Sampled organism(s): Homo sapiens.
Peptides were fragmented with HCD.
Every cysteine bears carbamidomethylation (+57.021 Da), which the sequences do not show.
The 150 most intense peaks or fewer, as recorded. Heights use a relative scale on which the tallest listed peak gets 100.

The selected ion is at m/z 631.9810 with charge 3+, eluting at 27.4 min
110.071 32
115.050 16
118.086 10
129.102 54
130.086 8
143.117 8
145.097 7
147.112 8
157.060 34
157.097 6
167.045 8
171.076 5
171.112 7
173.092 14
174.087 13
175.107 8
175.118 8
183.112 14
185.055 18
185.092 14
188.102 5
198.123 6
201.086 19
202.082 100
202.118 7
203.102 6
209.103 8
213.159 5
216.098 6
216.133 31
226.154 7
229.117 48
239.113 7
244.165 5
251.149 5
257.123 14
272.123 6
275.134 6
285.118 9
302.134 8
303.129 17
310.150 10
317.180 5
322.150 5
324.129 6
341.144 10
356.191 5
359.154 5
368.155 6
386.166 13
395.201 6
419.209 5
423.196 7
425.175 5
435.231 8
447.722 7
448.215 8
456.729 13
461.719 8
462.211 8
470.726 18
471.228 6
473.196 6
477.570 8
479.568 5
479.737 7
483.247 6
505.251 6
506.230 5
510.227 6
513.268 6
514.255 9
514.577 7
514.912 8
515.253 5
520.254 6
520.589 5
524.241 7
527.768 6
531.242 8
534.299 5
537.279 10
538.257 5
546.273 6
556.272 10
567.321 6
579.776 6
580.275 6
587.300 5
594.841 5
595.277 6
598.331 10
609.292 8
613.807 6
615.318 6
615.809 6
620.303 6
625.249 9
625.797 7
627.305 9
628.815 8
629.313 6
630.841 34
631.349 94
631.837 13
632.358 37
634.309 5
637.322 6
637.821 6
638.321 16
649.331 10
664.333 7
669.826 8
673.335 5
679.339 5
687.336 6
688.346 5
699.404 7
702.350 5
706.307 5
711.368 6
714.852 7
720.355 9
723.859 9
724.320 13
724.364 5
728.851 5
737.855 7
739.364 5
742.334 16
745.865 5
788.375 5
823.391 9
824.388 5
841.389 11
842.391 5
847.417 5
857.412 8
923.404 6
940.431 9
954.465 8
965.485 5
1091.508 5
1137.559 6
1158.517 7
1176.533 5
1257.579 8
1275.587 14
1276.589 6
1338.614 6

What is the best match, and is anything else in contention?
#1 SNTTSKPSHLVDAHTAEV, very strong

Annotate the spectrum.
202.08 [b2], 229.12 [y2-H2O], 110.07 [H immonium], 216.13 [internal-SK], 201.09 [internal-AE], 185.06 [b2-NH3], 470.73 [b9^2], 303.13 [b3], 638.32 [y12^2], 742.33 [y7], 185.09 [internal-PS], 173.09 [internal-TA], 174.09 [a2], 386.17 [b4-H2O], 724.32 [y7-H2O], 841.39 [y8], 118.09 [y1], 310.15 [b6^2], 537.28 [y10-H2O^2], 556.27 [y5], 649.33 [internal-PSHLVD], 940.43 [b9], 823.39 [y8-H2O], 627.31 [y6], 285.12 [b3-H2O], 461.72 [b9-H2O^2], 175.11 [internal-TT-CO], 462.21 [b9-NH3^2], 609.29 [y6-H2O], 669.83 [b13^2], 302.13 [internal-TAE], 209.10 [internal-AH], 435.23 [internal-PSHL], 625.80 [b12-NH3^2], 239.11 [internal-HT], 423.20 [internal-VDAH], 145.10 [internal-TA-CO], 226.15 [internal-KP], 216.10 [internal-NT], 923.40 [b9-NH3], 546.27 [y10^2], 275.13 [a3], 471.23 [b9^2 iso1], 324.13 [internal-DAH], 203.10 [internal-TT], 198.12 [internal-SK-H2O], 157.10 [internal-PS-CO], 473.20 [b5-H2O], 425.18 [internal-DAHT], 322.15 [internal-PSH], 188.10 [internal-NT-CO], 317.18 [internal-TSK], 419.21 [y4], 634.31 [b12^2], 842.39 [y8 iso1], 213.16 [internal-LV], 534.30 [internal-PSHLV], 824.39 [y8-H2O iso1], 538.26 [y5-H2O], 251.15 [internal-HL]

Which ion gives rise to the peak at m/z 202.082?
It is b2 at m/z 202.082: the first 2 residues (SN), charge 1+.

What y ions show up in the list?
y1, y4, y5, y6, y7, y8, y10 and y12.

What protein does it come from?
Histone-binding protein RBBP7 (RBBP7, Q16576), residues 258 to 275.

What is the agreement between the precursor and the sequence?
Since the calculated m/z is 631.9815, the error works out to -0.9 ppm.